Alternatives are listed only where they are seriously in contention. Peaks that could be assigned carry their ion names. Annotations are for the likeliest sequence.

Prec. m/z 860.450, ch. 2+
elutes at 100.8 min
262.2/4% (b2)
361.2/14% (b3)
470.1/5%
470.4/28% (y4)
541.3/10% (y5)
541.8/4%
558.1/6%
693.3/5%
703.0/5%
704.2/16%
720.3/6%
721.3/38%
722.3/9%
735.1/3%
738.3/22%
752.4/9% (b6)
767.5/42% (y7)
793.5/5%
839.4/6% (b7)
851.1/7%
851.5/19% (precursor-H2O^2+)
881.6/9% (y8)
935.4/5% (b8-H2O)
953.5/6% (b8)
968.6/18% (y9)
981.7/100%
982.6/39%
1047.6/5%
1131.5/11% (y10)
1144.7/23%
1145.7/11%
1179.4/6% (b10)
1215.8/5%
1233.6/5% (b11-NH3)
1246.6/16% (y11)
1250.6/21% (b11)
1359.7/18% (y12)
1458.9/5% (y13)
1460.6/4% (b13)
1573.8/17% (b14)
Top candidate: NFVLDYSNPEAPILK (prob. 99%)
Explained intensity: 46%; Backbone bonds with an ion: 11 of 14; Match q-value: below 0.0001; Protein's organism: Prymnesium parvum; Measured neutral mass: 1718.885 Da; Order not fixed by the main ion series: N1-F2, P9-E10, P12-I13

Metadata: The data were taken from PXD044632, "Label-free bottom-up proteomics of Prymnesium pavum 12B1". Species: Prymnesium parvum. The sample: strain: 12B1; material: lyophilized cell pellet; extract: tryptic peptides (urea/SDS lysate). The proteins were cleaved with trypsin. Instrument and fragmentation method: Orbitrap Fusion, CID. Expect fragment mass errors of up to 0.5 m/z.